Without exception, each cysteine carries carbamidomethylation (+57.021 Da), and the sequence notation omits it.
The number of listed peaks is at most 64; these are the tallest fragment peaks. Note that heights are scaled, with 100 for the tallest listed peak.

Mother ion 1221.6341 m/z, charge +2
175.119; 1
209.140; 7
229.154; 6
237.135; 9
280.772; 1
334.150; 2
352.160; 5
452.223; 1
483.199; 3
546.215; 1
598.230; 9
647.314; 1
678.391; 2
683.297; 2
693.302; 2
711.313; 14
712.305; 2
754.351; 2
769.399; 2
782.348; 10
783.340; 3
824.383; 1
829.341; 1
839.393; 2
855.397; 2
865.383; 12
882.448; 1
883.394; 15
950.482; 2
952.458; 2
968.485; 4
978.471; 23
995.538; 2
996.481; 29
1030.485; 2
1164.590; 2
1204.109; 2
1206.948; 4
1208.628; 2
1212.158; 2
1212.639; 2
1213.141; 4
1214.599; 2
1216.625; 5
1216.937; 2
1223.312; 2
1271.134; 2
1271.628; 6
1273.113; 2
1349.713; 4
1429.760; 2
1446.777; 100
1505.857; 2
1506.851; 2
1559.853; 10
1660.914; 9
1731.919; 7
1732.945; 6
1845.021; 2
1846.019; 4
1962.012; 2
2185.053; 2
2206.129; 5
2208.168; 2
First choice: HVDMDLATLPPTTAMAVLLYNR, firm
PTMs: none
Molecular formula: C108H176N28O32S2
Calculated monoisotopic mass: 2441.2447 Da
Precursor error: +3.7 ppm
Share of listed intensity explained: 80%
Bonds covered: 12 of 21
Source protein: Integrator complex subunit 8 (INTS8, Q75QN2)
Location: 127-148
Measured neutral mass: 2441.254 Da
Order not fixed by the main ion series: H1-V2, P11-V17, Y20-N21
Peaks accounted for: 175.119 [y1], 209.140 [a2], 237.135 [b2], 334.150 [b3-18], 352.160 [b3], 452.223 [y3], 483.199 [b4], 598.230 [b5], 678.391 [y5], 693.302 [b6-18], 711.313 [b6], 754.351 [a7], 782.348 [b7], 824.383 [b16-18^2], 855.397 [a8], 865.383 [b8-18], 883.394 [b8], 968.485 [a9], 978.471 [b9-18], 996.481 [b9], 1212.639 [p-18^2], 1213.141 [p-18^2 M+1], 1349.713 [y12], 1429.760 [y13-17], 1446.777 [y13], 1559.853 [y14], 1660.914 [y15], 1731.919 [y16], 1845.021 [y17], 1846.019 [y17 M+1], 2206.129 [y20]

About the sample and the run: The material is from Homo sapiens. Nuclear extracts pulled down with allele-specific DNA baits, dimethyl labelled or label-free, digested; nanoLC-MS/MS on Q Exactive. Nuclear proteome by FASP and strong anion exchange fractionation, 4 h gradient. The sample: strain: LoVo. The sample was digested using trypsin. Spectra were acquired by HCD fragmentation.